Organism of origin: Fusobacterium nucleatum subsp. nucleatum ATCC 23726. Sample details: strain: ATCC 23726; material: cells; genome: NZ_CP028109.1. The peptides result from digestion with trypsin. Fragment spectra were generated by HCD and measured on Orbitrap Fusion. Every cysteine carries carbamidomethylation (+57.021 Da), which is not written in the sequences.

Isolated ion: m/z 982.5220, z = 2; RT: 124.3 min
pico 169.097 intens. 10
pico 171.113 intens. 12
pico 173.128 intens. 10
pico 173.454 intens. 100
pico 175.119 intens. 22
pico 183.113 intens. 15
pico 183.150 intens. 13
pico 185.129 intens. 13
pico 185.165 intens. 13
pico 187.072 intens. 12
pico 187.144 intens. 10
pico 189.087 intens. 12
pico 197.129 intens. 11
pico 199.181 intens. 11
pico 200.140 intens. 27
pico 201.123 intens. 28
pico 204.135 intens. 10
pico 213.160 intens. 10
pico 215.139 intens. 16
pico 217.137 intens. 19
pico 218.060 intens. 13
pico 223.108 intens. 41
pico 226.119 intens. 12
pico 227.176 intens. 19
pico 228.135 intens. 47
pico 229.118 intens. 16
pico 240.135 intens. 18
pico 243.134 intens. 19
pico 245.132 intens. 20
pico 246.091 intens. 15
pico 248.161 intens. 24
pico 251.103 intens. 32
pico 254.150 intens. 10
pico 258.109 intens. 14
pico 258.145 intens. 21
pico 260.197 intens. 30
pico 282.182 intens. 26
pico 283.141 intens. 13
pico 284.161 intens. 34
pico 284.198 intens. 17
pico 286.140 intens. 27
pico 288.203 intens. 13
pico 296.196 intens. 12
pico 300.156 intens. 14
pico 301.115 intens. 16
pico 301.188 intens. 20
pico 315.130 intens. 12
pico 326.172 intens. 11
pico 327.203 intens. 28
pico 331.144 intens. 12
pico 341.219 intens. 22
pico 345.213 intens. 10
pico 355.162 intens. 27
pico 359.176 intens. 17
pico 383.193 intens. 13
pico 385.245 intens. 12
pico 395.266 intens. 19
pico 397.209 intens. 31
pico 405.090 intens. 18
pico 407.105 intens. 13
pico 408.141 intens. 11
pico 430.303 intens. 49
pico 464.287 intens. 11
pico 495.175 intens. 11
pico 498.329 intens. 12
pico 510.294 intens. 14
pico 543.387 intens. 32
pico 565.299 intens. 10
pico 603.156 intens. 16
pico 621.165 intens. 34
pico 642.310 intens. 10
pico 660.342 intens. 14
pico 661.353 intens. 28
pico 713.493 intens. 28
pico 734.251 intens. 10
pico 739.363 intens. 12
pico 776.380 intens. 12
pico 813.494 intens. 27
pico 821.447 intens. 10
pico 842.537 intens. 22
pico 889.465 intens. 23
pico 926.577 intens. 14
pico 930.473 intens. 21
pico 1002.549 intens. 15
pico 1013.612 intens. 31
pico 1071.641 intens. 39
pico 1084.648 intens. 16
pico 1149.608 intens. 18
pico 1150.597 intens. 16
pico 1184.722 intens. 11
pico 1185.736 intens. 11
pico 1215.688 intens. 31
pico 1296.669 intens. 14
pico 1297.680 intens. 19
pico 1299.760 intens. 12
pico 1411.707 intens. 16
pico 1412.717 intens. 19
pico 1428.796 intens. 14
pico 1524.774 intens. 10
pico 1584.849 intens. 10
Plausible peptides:
1. DGISYEDLTQEGIIGLIK (tentative)
2. EGISYDDLTQEGIIGLIK (doubtful)
Labelled peaks (top candidate): y(2) +IK = 260.197; y(4) +GL = 430.303; y(5) +I = 543.387; y(7) +GI = 713.493; y(8) +E = 842.537; y(10) +TQ = 1071.641; y(11) +L = 1184.722; y(12) +D = 1299.760; y(13) +E = 1428.796; b(3) +DGI = 286.140; b(4)-H2O = 355.162; a(3) = 258.145